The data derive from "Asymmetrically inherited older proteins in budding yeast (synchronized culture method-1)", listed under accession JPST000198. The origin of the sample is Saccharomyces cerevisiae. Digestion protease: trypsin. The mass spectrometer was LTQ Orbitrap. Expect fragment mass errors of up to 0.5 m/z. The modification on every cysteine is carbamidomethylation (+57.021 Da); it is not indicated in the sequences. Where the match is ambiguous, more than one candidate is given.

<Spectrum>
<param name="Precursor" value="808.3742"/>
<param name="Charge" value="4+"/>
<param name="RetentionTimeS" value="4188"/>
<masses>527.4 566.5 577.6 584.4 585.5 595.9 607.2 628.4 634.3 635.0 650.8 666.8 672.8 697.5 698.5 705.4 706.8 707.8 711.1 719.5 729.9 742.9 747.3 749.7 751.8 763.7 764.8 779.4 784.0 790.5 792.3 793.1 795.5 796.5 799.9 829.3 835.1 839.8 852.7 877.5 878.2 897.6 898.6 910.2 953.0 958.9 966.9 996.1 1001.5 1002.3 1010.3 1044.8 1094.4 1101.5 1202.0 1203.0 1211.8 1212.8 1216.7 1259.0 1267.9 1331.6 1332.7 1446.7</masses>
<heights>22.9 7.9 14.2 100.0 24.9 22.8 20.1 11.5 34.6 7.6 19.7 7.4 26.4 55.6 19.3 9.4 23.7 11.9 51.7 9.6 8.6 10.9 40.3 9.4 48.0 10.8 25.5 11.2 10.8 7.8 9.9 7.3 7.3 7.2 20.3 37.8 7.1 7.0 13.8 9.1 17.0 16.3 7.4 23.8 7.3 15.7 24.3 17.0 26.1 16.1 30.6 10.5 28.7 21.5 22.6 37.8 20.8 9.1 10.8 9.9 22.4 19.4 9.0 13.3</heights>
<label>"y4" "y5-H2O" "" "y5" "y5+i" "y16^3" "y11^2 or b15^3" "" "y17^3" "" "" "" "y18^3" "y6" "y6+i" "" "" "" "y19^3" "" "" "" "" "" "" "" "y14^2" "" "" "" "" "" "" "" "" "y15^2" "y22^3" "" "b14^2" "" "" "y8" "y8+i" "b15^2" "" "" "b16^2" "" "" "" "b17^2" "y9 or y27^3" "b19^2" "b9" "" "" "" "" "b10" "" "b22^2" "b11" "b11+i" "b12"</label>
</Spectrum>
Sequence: VEENEKQEDDDDKEDISPAFSLLGHTNR
Confidence in the match: 0.99
Modified residues: none
Molecular formula: C134H208N38O55
Intensity explained: 57%
Bond coverage: 15 of 27
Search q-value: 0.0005
Species: Saccharomyces cerevisiae
Precursor neutral mass: 3229.468 Da
Order not shown by the fragments: V1-K6, Q7-D9, P18-A19, S21-L22, H25-R28